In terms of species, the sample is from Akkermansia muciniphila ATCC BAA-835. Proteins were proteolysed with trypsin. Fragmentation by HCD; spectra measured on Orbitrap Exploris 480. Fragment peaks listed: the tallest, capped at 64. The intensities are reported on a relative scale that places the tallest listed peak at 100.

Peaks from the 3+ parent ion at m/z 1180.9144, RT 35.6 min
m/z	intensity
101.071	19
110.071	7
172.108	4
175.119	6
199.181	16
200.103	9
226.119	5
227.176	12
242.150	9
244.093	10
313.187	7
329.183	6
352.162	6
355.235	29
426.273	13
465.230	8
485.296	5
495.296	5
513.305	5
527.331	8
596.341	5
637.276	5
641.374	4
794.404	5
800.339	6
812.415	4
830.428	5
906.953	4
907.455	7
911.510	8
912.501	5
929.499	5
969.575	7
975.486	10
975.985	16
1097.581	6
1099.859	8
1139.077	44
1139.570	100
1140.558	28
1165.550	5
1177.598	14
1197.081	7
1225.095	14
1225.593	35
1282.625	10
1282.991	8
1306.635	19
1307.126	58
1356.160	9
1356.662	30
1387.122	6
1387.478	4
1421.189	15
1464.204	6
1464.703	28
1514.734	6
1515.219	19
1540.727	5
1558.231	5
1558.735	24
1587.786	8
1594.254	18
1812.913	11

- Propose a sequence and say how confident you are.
  - ILQASTSEVYGDPMVHPQPETYWGNVNPVGVR (99%)

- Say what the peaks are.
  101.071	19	immonium Q
110.071	7	immonium H
172.108	4	int(QA-CO)
175.119	6	y1
199.181	16	a2
200.103	9	int(QA)
226.119	5	int(PQ)
227.176	12	b2
242.150	9	int(LQ)
244.093	10	n/a
313.187	7	int(LQA)
329.183	6	n/a
352.162	6	n/a
355.235	29	b3
426.273	13	b4
465.230	8	int(PMVH)
485.296	5	n/a
495.296	5	b5-H2O
513.305	5	b5
527.331	8	y5
596.341	5	b6-H2O
637.276	5	n/a
641.374	4	y6
794.404	5	y14^2+
800.339	6	n/a
812.415	4	b8-H2O
830.428	5	b8
906.953	4	y16^2+
907.455	7	y16^2+ M+1
911.510	8	y9
912.501	5	n/a
929.499	5	b9
969.575	7	n/a
975.486	10	y17^2+
975.985	16	y17^2+ M+1
1097.581	6	y10
1099.859	8	n/a
1139.077	44	y20^2+
1139.570	100	y20^2+ M+1
1140.558	28	n/a
1165.550	5	n/a
1177.598	14	n/a
1197.081	7	n/a
1225.095	14	y22^2+
1225.593	35	y22^2+ M+1
1282.625	10	n/a
1282.991	8	n/a
1306.635	19	y23^2+
1307.126	58	b23-NH3^2+
1356.160	9	y24^2+
1356.662	30	n/a
1387.122	6	n/a
1387.478	4	n/a
1421.189	15	n/a
1464.204	6	y26^2+
1464.703	28	n/a
1514.734	6	y27^2+
1515.219	19	n/a
1540.727	5	n/a
1558.231	5	y28^2+
1558.735	24	n/a
1587.786	8	y14
1594.254	18	n/a
1812.913	11	y16

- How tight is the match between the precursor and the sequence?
  The error is +2.0 ppm relative to the theoretical m/z of 1180.9121.

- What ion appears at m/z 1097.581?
  The ion y10 accounts for m/z 1097.581: the last 10 residues (WGNVNPVGVR), charge 1+.

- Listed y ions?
  y1, y5, y6, y9, y10, y14, y16, y17, y20, y22, y23, y24, y26, y27 and y28.

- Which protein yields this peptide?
  UDP-glucuronate decarboxylase (Amuc_1726, B2UMI8), residues 111 to 142.